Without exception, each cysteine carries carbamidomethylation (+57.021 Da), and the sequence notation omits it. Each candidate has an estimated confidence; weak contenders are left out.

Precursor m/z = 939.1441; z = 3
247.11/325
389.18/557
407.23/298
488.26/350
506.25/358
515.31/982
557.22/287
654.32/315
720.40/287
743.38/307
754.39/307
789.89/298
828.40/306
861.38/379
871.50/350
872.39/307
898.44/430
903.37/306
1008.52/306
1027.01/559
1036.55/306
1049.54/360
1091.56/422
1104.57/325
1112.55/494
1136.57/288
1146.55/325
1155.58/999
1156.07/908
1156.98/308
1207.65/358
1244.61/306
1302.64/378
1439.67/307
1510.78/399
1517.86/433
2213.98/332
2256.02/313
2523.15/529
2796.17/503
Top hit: VGYSVSGIEQATLATMAQHAGIDPASIK
Confidence: 50%
Next best: VGYSVSGIEQATLATMAQHAGIDPASLK (prob. 50%)
The I/L forms fit the peaks equally well.
Neutral mass: 2814.410 Da
Assignments, assuming the first:
389.18: b4-H2O
407.23: b4
488.26: b5-H2O
506.25: b5
515.31: y5
720.40: y14 2+
743.38: y7
871.50: y9
898.44: y18 2+
1008.52: y10
1027.01: y20 2+
1091.56: b11
1112.55: y22 2+
1136.57: y11
1155.58: y23 2+
1207.65: y12
1439.67: y14
1510.78: y15

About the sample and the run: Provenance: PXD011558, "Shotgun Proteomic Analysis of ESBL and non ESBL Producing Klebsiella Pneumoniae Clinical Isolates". Sample source (organism): Klebsiella pneumoniae subsp. pneumoniae KP5-1. Shotgun proteomics of clinical Klebsiella pneumoniae isolates, comparing isolates that produce extended-spectrum beta-lactamase (ESBL) with non-producers. Digested with trypsin. Instrument = TripleTOF 5600. Fragment tolerance: 0.5 m/z.